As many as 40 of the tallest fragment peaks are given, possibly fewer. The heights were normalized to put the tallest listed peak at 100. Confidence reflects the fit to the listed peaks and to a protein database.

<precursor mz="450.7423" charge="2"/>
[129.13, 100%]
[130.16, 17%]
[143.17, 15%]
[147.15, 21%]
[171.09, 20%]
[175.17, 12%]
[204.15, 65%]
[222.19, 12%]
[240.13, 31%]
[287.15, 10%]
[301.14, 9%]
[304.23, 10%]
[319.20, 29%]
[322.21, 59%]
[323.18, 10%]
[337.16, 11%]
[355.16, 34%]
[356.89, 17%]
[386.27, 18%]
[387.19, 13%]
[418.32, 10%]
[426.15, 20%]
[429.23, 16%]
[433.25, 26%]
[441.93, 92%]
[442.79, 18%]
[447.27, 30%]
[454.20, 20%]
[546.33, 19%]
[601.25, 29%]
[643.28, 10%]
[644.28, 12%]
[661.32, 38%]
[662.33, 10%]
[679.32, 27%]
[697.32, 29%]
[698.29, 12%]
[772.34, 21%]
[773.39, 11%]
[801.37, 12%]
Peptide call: [Gln->pyro-Glu]-QKDVKDGK
Confidence in the match: 99%
Modified residues: cyclisation to pyroglutamate on the N-terminus
Theoretical neutral mass: 899.4712 Da
Intensity explained: 69%
Backbone bonds with an ion: 6 of 7
Precursor neutral mass: 899.470 Da
Fragment matches: 129.13 y1-H2O; 147.15 y1; 204.15 y2; 222.19 b2-H2O; 240.13 b2; 301.14 y3-H2O; 319.20 y3; 322.21 y6-H2O^2; 337.16 b3-H2O; 355.16 b3; 429.23 y4-H2O; 441.93 prec-H2O^2; 447.27 y4; 454.20 b4; 546.33 y5; 644.28 y6-NH3; 661.32 y6; 662.33 y6 M+1; 679.32 b6-H2O; 697.32 b6; 698.29 b6 M+1

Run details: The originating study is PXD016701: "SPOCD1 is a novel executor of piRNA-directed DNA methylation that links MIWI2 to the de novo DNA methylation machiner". This one is from Mus musculus. Sample conditions: material: foetal testis; time: embryonic day 16.5; genotype: wild type; treatment: benzonase; extract: anti-HA immunoprecipitation. Digestion protease: trypsin. Note that the data were acquired on Orbitrap Fusion Lumos with HCD fragmentation. Fragment masses are of low resolution, good to about 0.5 m/z.